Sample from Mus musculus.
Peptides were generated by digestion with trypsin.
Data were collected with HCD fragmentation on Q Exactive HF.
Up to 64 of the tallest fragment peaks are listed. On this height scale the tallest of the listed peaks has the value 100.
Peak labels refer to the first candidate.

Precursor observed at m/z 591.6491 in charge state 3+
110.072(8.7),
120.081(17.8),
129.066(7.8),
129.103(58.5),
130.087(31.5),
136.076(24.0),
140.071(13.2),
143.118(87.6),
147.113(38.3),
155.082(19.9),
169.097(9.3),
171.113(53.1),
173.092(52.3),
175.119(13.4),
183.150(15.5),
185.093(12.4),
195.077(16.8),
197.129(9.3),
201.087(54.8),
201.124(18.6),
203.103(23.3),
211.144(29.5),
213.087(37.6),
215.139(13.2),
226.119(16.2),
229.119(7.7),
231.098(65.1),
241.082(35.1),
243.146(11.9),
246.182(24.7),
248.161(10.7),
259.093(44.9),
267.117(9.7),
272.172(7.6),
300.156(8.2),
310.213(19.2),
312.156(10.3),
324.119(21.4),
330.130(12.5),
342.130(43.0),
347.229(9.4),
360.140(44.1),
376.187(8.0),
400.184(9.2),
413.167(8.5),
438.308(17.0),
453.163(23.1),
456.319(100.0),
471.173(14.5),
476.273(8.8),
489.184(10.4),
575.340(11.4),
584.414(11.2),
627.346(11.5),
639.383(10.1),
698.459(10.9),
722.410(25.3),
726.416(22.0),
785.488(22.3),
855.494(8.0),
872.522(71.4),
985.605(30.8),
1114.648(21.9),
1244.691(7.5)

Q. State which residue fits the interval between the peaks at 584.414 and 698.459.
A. A gap of 114.045 fits asparagine (N), residue mass 114.043.

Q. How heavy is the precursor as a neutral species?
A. A neutral mass of 1771.925 Da follows from (m/z − 1.00728) × 3.

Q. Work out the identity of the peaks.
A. 147.113 -> y1, 246.182 -> y2, 456.319 -> y4, 584.414 -> y5, 698.459 -> y6, 785.488 -> y7, 872.522 -> y8, 985.605 -> y9, 1114.648 -> y10, 171.113 -> b2, 300.156 -> b3, 129.103 -> y1-H2O, 130.087 -> y1-NH3, 438.308 -> y4-H2O, 855.494 -> y8-NH3, 143.118 -> a2, 310.213 -> internal-PLV, 330.130 -> internal-AEE, 342.130 -> internal-EET-H2O, 360.140 -> internal-EET, 489.184 -> internal-EETE

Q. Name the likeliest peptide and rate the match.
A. VAEETEEISSNKPLVK
Probability correct: 0.99

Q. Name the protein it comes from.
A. Craniofacial development protein 1 (Cfdp1, O88271), residues 131 to 146.